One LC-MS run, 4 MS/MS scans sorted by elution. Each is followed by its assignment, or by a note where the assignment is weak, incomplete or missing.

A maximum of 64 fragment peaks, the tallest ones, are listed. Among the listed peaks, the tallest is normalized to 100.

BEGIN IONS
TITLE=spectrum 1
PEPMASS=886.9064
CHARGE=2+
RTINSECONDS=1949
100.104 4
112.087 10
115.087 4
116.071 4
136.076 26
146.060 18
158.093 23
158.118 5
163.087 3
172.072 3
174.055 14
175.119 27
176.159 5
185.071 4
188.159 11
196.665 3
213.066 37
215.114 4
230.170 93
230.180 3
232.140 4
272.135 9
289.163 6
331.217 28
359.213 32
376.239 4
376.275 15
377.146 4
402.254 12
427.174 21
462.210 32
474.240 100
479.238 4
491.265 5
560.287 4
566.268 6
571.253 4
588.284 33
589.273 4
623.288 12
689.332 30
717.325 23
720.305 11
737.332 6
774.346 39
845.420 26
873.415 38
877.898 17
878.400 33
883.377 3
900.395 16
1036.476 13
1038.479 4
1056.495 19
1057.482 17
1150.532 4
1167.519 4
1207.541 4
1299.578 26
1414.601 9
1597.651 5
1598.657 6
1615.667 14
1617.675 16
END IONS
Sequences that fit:
* [TMT6plex]-EDNEGVYNGSW[Trp->Kynurenin]GGR (probable, 90%)
Chemical formula: C71[13C]4H110N21[15N]O28
Calculated monoisotopic mass: 1771.7964 Da
Organism: Mus musculus
Interpreted peaks: {"112.087": "imm(R-NH3)", "136.076": "imm(Y)", "158.093": "y1-NH3", "172.072": "int. NG", "175.119": "y1", "215.114": "y2-NH3", "230.170": "whole tag", "232.140": "y2", "272.135": "y3-NH3", "289.163": "y3", "331.217": "a1", "359.213": "b1", "462.210": "y4-NH3", "474.240": "b2", "479.238": "y4", "560.287": "a3", "566.268": "y5", "571.253": "b3-NH3", "588.284": "b3", "623.288": "y6", "689.332": "a4", "717.325": "b4", "720.305": "y7-NH3", "737.332": "y7", "774.346": "b5", "845.420": "a6", "873.415": "b6", "877.898": "parent-H2O(2+)", "878.400": "parent-NH3(2+)", "883.377": "y8-NH3", "900.395": "y8", "1036.476": "b7", "1038.479": "y10-H2O", "1056.495": "y10", "1150.532": "b8", "1167.519": "y11-H2O", "1207.541": "b9", "1299.578": "y12", "1414.601": "y13"}

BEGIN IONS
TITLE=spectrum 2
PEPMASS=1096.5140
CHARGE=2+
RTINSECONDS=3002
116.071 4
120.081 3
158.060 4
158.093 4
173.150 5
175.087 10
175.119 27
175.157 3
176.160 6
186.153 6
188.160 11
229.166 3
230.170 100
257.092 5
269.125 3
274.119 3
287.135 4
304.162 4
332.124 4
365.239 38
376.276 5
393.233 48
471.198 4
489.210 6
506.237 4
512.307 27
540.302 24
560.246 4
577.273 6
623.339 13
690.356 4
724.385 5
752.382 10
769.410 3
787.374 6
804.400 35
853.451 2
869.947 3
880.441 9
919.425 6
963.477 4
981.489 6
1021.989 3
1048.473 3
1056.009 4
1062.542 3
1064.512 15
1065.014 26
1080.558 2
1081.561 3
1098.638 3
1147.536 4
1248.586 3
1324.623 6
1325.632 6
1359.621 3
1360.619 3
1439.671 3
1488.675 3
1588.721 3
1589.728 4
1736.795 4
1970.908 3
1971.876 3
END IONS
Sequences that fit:
* [TMT6plex]-YFM[Oxidation]EQTVEDNLAW[Oxidation]ER (probable, 90%)
Chemical formula: C94[13C]4H143N22[15N]O32S
Calculated monoisotopic mass: 2191.0095 Da
Organism: Mus musculus
Interpreted peaks: {"120.081": "imm(F)", "158.093": "y1-NH3", "175.119": "y1", "230.170": "whole tag", "274.119": "int. AW[Oxidation]", "287.135": "y2-NH3", "304.162": "y2", "332.124": "int. W[Oxidation]E", "365.239": "a1", "393.233": "b1", "489.210": "y3-NH3", "506.237": "y3", "512.307": "a2", "540.302": "b2", "560.246": "y4-NH3", "577.273": "y4", "623.339": "b3-CH4SO", "690.356": "y5", "752.382": "b4-CH4SO", "787.374": "y6-NH3", "804.400": "y6", "880.441": "b5-CH4SO", "919.425": "y7", "981.489": "b6-CH4SO", "1048.473": "y8", "1064.512": "parent-CH4SO(2+)", "1065.014": "parent-CH4SO(2+) iso1", "1080.558": "b7-CH4SO", "1081.561": "b7-CH4SO iso1", "1147.536": "y9", "1248.586": "y10", "1324.623": "b9-CH4SO", "1325.632": "b9-CH4SO iso1", "1359.621": "y11-NH3", "1360.619": "y11-NH3 iso1", "1588.721": "y13-CH4SO", "1589.728": "y13-CH4SO iso1"}

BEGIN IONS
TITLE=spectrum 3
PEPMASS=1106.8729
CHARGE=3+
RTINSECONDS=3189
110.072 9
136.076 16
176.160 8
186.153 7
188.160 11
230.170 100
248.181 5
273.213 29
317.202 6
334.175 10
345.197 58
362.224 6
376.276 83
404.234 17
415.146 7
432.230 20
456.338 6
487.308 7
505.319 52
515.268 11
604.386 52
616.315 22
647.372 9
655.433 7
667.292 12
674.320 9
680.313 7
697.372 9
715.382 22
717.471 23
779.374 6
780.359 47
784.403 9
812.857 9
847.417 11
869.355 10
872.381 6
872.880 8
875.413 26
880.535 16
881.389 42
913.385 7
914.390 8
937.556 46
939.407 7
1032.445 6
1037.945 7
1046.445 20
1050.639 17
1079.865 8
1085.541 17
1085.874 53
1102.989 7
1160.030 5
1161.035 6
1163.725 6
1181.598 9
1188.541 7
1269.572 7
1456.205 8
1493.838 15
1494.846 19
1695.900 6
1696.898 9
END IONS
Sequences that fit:
* [TMT6plex]-DSM[Oxidation]TVC[Carbamidomethyl]W[Oxidation]NRPDSDGGSEIIGYIVEK[TMT6plex] (uncertain, 55%)
* [TMT6plex]-DSM[Oxidation]TVC[Carbamidomethyl]WNRP[Oxidation]DSDGGSEIIGYIVEK[TMT6plex] (outside chance, 15%)
* none of these (outside chance, 30%)
Too few site-determining ions to place the modification firmly.
Interpreted peaks (top candidate): {"136.076": "imm(Y)", "230.170": "whole tag", "317.202": "a1", "334.175": "int. IGY", "345.197": "b1", "376.276": "y1", "404.234": "a2", "415.146": "int. PDSD", "432.230": "b2", "487.308": "y2-H2O", "505.319": "y2", "515.268": "b3-CH4SO", "604.386": "y3", "616.315": "b4-CH4SO", "680.313": "b4", "715.382": "b5-CH4SO", "717.471": "y4", "779.374": "b5", "875.413": "b6-CH4SO", "880.535": "y5", "913.385": "b13(2+)", "937.556": "y6", "939.407": "b6", "1050.639": "y7", "1085.541": "parent-CH4SO(3+)", "1085.874": "parent-CH4SO(3+) iso1", "1163.725": "y8", "1181.598": "y19-H2O(2+)", "1493.838": "y12", "1494.846": "y12 iso1", "1695.900": "y14", "1696.898": "y14 iso1"}

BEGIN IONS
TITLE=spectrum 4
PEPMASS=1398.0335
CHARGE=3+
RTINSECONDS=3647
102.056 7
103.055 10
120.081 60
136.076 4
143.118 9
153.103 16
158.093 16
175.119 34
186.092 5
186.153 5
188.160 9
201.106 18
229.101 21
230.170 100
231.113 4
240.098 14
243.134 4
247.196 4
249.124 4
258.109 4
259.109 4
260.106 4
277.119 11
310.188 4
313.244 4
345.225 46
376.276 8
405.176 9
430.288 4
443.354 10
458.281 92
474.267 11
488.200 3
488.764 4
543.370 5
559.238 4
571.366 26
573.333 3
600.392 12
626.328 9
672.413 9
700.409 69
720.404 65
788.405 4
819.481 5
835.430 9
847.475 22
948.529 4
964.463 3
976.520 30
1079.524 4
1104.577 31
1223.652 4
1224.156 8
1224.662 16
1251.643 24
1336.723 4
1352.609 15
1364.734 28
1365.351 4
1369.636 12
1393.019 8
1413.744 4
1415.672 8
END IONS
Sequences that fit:
* [TMT6plex]-K[Succinyl]IEFEQFLPMMQAISNNK[TMT6plex]DQGGYEDFVEGLR (probable, 90%)
Chemical formula: C181[13C]8H289N43[15N]2O58S2
Calculated monoisotopic mass: 4191.0699 Da
Organism: Mus musculus
Interpreted peaks: {"102.056": "imm(E)", "120.081": "imm(F)", "136.076": "imm(Y)", "158.093": "y1-NH3", "175.119": "y1", "201.106": "int. PM-CO", "229.101": "int. PM", "230.170": "whole tag", "240.098": "int. EQ-H2O", "243.134": "int. IE", "249.124": "int. EF-CO", "258.109": "int. EQ", "259.109": "int. EF-H2O", "260.106": "int. MQ", "277.119": "int. EF", "345.225": "y3", "405.176": "int. FEQ", "430.288": "a1", "458.281": "b1", "474.267": "y4", "488.200": "int. PMMQ", "488.764": "b5(2+)", "543.370": "a2", "559.238": "int. PMMQA", "571.366": "b2", "573.333": "y5", "626.328": "b7(2+)", "672.413": "a3", "700.409": "b3", "720.404": "y6", "788.405": "b10-NH3(2+)", "819.481": "a4", "835.430": "y7", "847.475": "b4", "948.529": "a5", "976.520": "b5", "1104.577": "b6", "1223.652": "a7", "1251.643": "b7", "1352.609": "y12-NH3", "1364.734": "b8", "1369.636": "y12"}

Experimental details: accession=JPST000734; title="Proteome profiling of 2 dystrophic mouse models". The origin of the sample is Mus musculus. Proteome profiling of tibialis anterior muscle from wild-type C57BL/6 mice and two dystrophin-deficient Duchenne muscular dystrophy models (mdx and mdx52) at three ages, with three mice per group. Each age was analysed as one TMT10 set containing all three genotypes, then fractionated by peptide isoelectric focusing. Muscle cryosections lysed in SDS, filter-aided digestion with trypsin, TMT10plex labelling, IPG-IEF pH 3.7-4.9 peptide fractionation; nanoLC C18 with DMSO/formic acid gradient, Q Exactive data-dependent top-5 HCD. The protease used was trypsin. The instrument in this experiment was Q Exactive; ions were fragmented by HCD.